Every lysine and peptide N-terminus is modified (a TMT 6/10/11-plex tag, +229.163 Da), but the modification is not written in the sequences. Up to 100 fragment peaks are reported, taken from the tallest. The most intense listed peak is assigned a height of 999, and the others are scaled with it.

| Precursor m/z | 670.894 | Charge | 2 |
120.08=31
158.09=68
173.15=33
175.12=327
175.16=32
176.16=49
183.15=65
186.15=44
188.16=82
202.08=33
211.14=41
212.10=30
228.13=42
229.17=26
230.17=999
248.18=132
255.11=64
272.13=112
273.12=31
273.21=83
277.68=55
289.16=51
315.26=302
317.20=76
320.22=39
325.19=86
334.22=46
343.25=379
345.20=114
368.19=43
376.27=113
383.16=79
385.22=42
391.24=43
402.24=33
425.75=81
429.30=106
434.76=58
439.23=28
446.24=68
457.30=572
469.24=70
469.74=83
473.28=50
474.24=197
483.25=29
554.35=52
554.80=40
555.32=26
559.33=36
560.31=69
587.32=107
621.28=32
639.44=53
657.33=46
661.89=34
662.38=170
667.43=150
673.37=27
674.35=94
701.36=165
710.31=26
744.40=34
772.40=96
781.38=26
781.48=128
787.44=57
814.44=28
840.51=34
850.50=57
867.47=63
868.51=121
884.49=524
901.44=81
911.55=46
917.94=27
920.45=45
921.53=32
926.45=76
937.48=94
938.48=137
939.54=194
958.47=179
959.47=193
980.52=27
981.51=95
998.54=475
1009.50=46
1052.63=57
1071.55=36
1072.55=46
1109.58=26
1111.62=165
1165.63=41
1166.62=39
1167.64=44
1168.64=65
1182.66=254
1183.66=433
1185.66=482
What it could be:
  LNPLNSALNR - confident, 99%
Mods: only the fixed ones; Molecular formula: C55[13C]4H102N17[15N]O17; Monoisotopic mass: 1339.7775 Da; Explained intensity: 56%; Residues whose order the peaks leave open: none
Peaks accounted for:
158.09	y1-NH3
175.12	y1
183.15	PL-CO internal
202.08	NS internal
211.14	PL internal
212.10	NP internal
228.13	LN internal
230.17	intact tag
255.11	NSA-H2O internal
272.13	y2-NH3
273.12	NSA internal
289.16	y2
315.26	a1
325.19	NPL internal
343.25	b1
385.22	y3-NH3
402.24	y3
429.30	a2
439.23	NPLN internal
457.30	b2
473.28	y4
483.25	PLNSA internal
554.35	b3
560.31	y5
639.44	a4
657.33	y6-NH3
661.89	precursor-H2O^2
662.38	precursor-NH3^2
667.43	b4
674.35	y6
781.48	b5
787.44	y7
840.51	a6
850.50	b6-H2O
867.47	y8-NH3
868.51	b6
884.49	y8
911.55	a7
921.53	b7-H2O
939.54	b7
980.52	y9-H2O
981.51	y9-NH3
998.54	y9
1052.63	b8

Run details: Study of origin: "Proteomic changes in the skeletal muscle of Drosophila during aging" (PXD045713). Sample origin: Drosophila melanogaster. Sample details: run type: fraction series; strain: w1118; material: thorax (skeletal muscle), male; mixed conditions: age 1 week and 8 weeks; fraction: 5. The enzyme used for digestion was trypsin. MS2 spectra: HCD, acquired on Orbitrap Fusion.